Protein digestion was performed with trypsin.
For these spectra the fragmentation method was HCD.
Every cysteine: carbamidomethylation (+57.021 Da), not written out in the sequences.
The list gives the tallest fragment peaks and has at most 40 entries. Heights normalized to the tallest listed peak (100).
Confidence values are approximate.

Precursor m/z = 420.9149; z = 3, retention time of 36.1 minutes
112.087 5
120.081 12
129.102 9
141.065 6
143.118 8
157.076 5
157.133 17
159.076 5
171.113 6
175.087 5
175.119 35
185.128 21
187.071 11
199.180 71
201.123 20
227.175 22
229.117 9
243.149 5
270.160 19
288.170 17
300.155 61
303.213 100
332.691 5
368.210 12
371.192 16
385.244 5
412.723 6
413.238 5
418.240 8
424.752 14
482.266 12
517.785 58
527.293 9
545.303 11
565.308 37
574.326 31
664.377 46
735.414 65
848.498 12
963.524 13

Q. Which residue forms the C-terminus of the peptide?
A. That is arginine (R).

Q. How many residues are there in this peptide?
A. The peptide has 11 residues.

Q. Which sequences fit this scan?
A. IAIDLAAVYRR
Certainty: 0.90

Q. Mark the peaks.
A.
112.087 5 Imm-R-NH3
120.081 12 unassigned
129.102 9 unassigned
141.065 6 unassigned
143.118 8 unassigned
157.076 5 unassigned
157.133 17 a2+
159.076 5 unassigned
171.113 6 unassigned
175.087 5 unassigned
175.119 35 y1+
185.128 21 b2+
187.071 11 unassigned
199.180 71 unassigned
201.123 20 unassigned
227.175 22 unassigned
229.117 9 unassigned
243.149 5 unassigned
270.160 19 unassigned
288.170 17 unassigned
300.155 61 unassigned
303.213 100 unassigned
332.691 5 y5++
368.210 12 y6++
371.192 16 unassigned
385.244 5 unassigned
412.723 6 unassigned
413.238 5 b4+
418.240 8 unassigned
424.752 14 y7++
482.266 12 y8++
517.785 58 unassigned
527.293 9 unassigned
545.303 11 unassigned
565.308 37 unassigned
574.326 31 y10++
664.377 46 y5+
735.414 65 y6+
848.498 12 y7+
963.524 13 y8+

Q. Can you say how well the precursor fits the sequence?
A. Theory gives m/z 420.9189; the error is then -9.6 ppm.

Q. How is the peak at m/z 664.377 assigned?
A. m/z: 664.377 | Ion: y5+ | Description: the last 5 residues (AVYRR), charge 1+